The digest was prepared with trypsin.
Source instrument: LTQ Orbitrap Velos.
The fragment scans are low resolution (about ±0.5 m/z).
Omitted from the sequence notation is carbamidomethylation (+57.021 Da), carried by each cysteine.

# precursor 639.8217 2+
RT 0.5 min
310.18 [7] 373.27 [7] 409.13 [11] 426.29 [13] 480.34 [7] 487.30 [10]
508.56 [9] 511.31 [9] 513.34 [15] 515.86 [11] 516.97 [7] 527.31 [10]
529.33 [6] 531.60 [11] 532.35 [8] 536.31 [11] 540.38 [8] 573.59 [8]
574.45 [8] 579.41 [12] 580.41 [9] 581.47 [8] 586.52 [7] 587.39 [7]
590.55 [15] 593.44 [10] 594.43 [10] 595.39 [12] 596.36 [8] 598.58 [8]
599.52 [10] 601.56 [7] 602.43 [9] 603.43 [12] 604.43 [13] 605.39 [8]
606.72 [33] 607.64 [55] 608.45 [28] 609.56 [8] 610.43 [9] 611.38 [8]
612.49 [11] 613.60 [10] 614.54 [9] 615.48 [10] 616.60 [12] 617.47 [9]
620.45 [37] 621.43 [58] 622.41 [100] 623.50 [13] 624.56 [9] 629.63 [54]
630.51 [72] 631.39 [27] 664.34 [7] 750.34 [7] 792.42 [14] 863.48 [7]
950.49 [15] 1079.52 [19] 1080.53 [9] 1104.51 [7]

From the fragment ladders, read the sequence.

The neutral mass of the precursor (m/z 639.8217, 2+) is 1277.629 Da.

y ladder, starting at 19.018 for water plus a proton, read from the C-terminus:
y ion 373.27: +354.25 = an unassigned stretch
y ion 536.31: +163.04 = Y
y ion 664.34: +128.03 = K/Q
y ion 792.42: +128.08 = K/Q
y ion 863.48: +71.06 = A
y ion 950.49: +87.01 = S
y ion 1079.52: +129.03 = E
Interval from the last y ion to the full peptide (MH+): 199.12 = perhaps A + K/Q (order unknown)

b series, reading in from the N-terminus, initial value a proton (1.007):
b ion 487.30: +486.29 = an unassigned stretch
b ion 1104.51: +617.21 = an unassigned stretch
Delta mass, final b ion to full peptide (MH+ minus water): 156.12 = R

b 1104.51 plus y 373.27 differs from the neutral mass plus two protons by 198.14 = perhaps P + T, or V + V (order unknown)

That gives (199.12 Da)ESA(K/Q)(K/Q)Y(198.14 Da)R; these steps do not settle the rest.

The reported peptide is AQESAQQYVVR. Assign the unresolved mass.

199.12 = AQ (calculated 199.096)
198.14 = VV (calculated 198.137)
Calculated mass 1277.636 Da; observed 1277.629 Da.

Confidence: 99%
Annotation: 373.27 y3, 487.30 b5, 536.31 y4, 540.38 y9^2, 604.43 y10^2, 630.51 precursor-H2O^2, 664.34 y5, 792.42 y6, 863.48 y7, 950.49 y8, 1079.52 y9, 1080.53 y9 13C, 1104.51 b10